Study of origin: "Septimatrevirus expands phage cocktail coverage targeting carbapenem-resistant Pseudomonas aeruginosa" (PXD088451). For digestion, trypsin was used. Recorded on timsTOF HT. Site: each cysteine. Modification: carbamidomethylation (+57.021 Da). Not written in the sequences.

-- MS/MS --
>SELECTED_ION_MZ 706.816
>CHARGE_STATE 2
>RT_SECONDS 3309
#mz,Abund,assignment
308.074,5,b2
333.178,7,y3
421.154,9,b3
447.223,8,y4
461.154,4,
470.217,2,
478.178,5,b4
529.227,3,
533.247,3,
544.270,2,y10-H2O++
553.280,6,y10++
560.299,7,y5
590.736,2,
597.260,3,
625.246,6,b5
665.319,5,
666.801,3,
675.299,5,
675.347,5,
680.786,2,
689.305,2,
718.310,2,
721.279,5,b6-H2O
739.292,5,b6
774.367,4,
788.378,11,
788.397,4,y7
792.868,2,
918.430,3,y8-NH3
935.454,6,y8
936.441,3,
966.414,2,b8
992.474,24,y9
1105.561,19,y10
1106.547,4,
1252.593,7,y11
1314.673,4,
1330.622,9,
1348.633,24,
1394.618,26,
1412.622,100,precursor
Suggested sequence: CM(ox)LGFNNINDAK
ID confidence: 90%
Other contenders: nothing close
Modifications: oxidation on M2; Theoretical neutral mass: 1411.6224 Da; Precursor neutral mass: 1411.617 Da; Stretches of unproven order: D10-K12